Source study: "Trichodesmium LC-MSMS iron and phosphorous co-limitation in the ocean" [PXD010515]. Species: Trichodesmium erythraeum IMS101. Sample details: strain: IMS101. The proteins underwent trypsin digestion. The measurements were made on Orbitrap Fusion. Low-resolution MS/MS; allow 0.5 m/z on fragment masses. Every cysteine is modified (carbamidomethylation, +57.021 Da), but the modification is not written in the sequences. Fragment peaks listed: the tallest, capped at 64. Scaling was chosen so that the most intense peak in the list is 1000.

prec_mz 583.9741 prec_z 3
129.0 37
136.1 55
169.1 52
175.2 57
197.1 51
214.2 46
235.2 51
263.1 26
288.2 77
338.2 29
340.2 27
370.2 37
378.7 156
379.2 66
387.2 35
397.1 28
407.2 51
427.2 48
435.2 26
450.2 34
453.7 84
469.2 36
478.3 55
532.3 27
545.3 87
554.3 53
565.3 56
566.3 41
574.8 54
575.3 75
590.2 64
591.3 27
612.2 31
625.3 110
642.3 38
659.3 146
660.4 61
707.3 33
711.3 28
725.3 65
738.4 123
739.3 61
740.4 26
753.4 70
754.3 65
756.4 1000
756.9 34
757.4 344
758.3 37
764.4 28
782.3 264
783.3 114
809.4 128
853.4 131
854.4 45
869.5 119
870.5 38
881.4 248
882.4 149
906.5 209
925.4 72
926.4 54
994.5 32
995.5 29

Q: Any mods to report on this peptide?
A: Negative.

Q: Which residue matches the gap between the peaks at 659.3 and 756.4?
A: For a gap of 97.1, the match is proline (P), with residue mass 97.1.

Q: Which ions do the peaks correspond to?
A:
175.2,y1
288.2,y2
545.3,y4
659.3,y5
756.4,y6
378.7,y6++
869.5,y7
407.2,b4
478.3,b5
565.3,b6
725.3,b7
782.3,b8
881.4,b9
994.5,b10
642.3,y5-NH3
738.4,y6-H2O
707.3,b7-H2O
764.4,b8-H2O
853.4,a9
660.4,y5 13C
783.3,b8 13C
870.5,y7 13C
882.4,b9 13C

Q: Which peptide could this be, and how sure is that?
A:
#1 GLVHASCGVLPNQELR - 99%

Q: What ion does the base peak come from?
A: The signal at m/z 756.4 corresponds to y6, namely the last 6 residues (PNQELR), charge 1+.

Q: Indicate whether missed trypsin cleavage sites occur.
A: It has none.

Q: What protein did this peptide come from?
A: Uncharacterized protein (Tery_1093, Q116W5), residues 1210 to 1225.

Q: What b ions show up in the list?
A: b4, b5, b6, b7, b8, b9 and b10.